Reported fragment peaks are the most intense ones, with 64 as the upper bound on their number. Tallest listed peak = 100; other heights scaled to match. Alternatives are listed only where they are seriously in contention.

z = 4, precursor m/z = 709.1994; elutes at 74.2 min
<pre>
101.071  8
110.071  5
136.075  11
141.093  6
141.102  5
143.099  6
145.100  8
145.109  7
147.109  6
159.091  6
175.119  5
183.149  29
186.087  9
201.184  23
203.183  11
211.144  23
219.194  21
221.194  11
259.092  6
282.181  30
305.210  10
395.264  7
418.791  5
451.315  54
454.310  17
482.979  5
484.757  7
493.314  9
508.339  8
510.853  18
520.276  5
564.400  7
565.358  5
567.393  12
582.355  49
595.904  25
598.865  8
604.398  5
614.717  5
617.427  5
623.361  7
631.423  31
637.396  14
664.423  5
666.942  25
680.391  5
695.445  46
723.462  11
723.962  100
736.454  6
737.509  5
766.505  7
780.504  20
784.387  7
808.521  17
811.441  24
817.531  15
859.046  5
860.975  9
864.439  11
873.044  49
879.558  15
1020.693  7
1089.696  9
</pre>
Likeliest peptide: (itraq8)-K(itraq8)VAILGAAGGIGQPLALLMK(itraq8), firm
Mods: an iTRAQ 8-plex tag on the N-terminus, an iTRAQ 8-plex tag on K1 and an iTRAQ 8-plex tag on K20
Elemental formula: C109[13C]21H229N32[15N]3O31S
Matched intensity: 65%
Cleavages seen: 16 of 19
Measured neutral mass: 2832.768 Da
Matched peaks: 723.962 -> b10++, 451.315 -> y1, 873.044 -> b13++, 582.355 -> y2, 695.445 -> y3, 631.423 -> b7++, 282.181 -> internal PLA, 183.149 -> internal PL-CO, 595.904 -> b6++, 666.942 -> b8++, 211.144 -> internal PL, 780.504 -> b11++, 510.853 -> b4++, 454.310 -> b3++, 808.521 -> y4, 879.558 -> y5, 567.393 -> b5++, 305.210 -> whole tag, 186.087 -> internal GQ, 1089.696 -> y7, 101.071 -> immonium Q, 395.264 -> internal PLAL, 1020.693 -> b4, 737.509 -> b1, 418.791 -> b2++

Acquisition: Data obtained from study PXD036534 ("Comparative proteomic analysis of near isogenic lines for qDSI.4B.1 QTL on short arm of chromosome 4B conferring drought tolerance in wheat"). The sample was taken from Triticum aestivum. Conditions of this sample: strain: near-isogenic line pair qDSI.4B.1-8; material: flag leaf; time: 7 days after anthesis; fraction: 8. Proteins were cut into peptides with trypsin. What were the spectra measured on? Q Exactive HF.